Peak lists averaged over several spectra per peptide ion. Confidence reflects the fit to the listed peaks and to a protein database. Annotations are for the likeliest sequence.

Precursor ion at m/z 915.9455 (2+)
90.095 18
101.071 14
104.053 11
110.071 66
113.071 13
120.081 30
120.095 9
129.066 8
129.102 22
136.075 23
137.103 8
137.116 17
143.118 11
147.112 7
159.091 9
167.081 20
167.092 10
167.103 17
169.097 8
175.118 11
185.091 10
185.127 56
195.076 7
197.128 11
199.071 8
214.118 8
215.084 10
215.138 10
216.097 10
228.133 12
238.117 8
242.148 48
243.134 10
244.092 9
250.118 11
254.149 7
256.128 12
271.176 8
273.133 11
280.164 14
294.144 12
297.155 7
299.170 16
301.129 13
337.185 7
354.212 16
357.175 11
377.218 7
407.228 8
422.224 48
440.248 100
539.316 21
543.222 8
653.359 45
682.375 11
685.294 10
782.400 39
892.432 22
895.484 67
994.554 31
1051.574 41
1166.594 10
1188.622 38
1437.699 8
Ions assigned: {"b2 +AG": 129.066, "b3 +L": 242.148, "b4 +G": 299.170, "y6-H2O": 682.375, "a2": 101.071, "a4": 271.176, "imm. M": 104.053}
Best candidate: AGLGMM[+57.0215]DGVLENVPSAR[+57.0215] (about even) / AGLGM[+57.0215]MDGVLENVPSAR[+57.0215] (less likely)

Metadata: Source organism: Escherichia coli. These are HCD spectra.